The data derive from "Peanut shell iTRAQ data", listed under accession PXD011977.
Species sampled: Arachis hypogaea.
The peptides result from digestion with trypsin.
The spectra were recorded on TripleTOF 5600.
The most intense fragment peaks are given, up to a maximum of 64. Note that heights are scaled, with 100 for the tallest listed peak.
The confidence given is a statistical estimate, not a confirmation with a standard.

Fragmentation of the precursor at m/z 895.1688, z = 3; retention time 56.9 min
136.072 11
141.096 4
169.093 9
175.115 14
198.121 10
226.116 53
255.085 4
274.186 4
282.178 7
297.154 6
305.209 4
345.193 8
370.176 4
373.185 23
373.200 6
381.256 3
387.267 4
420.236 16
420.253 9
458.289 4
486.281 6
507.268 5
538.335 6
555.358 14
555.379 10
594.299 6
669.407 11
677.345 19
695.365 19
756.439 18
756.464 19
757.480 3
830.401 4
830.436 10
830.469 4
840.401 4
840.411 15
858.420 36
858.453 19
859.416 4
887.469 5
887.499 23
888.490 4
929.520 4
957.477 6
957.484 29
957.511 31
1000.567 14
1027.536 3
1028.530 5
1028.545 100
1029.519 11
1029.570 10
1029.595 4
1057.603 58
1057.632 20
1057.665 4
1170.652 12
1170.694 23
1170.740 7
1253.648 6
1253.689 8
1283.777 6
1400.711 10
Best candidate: [iTRAQ8plex]-DSSTYVAPQFLLGLMSNPALVR
Est. probability: 0.99
Calculated mass: 2682.4358 Da | Precursor error: +18.2 ppm | Intensity explained: 39% | Cleavages seen: 18 of 21 | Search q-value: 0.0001
What each peak is:
y2 274.186
y3 387.267
y5 555.358
y6 669.407
y7 756.439
y8 887.469
y9 1000.567
y10 1057.603
y11 1170.652
b1 420.236
b2 507.268
b3 594.299
b4 695.365
b5 858.420
b6 957.484
b7 1028.530
b9 1253.648
b10 1400.711
y5-NH3 538.335
b4-H2O 677.345
b5-H2O 840.401
int SNPA 370.176
int PQF 373.185